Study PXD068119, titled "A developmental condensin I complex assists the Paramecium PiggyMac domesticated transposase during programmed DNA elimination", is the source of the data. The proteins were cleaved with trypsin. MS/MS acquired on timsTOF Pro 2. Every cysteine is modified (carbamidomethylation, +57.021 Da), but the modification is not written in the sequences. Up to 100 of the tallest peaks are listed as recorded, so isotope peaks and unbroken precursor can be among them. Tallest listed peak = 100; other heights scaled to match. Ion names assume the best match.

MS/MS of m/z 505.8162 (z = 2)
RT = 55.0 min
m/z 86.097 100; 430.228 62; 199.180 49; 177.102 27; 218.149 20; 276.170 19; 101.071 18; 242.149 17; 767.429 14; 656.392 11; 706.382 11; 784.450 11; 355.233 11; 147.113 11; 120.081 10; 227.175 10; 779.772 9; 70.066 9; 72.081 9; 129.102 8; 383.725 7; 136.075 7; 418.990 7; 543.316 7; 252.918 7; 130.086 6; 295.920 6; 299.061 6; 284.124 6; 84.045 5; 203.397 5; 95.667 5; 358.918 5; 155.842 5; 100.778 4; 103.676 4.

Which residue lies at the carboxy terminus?
That is lysine (K).

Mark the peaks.
86.097 [imm(L/I)] | 430.228 [y4] | 199.180 [a2] | 218.149 [y2] | 101.071 [imm(Q)] | 242.149 [int(LQ)] | 767.429 [y7-NH3] | 656.392 [y6] | 784.450 [y7] | 355.233 [b3] | 147.113 [y1] | 227.175 [b2] | 70.066 [imm(P)] | 129.102 [y1-H2O] | 383.725 [y7-H2O++] | 543.316 [y5] | 130.086 [y1-NH3] | 284.124 [int(PDA)] | 84.045 [imm(Q-NH3)]

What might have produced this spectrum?
ILQLIPDAK
Confidence: 0.99

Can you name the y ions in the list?
y1, y2, y4, y5, y6 and y7.